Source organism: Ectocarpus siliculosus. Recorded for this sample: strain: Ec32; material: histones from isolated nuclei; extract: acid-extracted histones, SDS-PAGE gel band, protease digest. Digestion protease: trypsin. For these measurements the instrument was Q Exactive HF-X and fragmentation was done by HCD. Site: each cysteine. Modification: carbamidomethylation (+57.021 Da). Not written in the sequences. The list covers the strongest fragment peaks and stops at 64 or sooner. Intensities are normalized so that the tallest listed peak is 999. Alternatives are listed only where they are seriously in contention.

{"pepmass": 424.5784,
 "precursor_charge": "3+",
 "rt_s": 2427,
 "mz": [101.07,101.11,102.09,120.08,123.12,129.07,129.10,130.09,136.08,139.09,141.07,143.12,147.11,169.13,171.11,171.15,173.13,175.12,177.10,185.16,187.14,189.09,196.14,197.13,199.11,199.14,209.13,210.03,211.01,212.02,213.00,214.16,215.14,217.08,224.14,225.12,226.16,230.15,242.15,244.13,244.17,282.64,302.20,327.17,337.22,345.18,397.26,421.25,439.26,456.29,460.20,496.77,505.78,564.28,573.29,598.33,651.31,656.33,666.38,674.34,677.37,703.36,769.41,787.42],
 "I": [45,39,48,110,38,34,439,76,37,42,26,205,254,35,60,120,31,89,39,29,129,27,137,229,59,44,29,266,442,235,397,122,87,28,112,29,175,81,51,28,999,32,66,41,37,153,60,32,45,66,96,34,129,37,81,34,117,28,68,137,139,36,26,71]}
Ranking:
1) QLLTLDTKDPK (0.90)
Mods: none
Precursor error: +0.1 ppm
Explained intensity: 42%
Cleavages seen: 4 of 10
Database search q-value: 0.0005
Source protein: Uncharacterized protein (Esi_0000_0368, D8LBC1)
Protein's organism: Ectocarpus siliculosus
Fragment annotation: [(147.11, "y1+"), (244.17, "y2+"), (703.36, "y6+"), (242.15, "b2+"), (129.10, "y1-H2O+"), (130.09, "y1-NH3+"), (226.16, "y2-H2O+"), (224.14, "b2-H2O+"), (225.12, "b2-NH3+"), (337.22, "b3-H2O+"), (439.26, "b4-NH3+"), (666.38, "b6-H2O+"), (505.78, "b9-H2O++"), (101.07, "a1+"), (214.16, "a2+"), (327.17, "int. DTK-H2O"), (345.18, "int. DTK"), (460.20, "int. DTKD"), (101.11, "imm K")]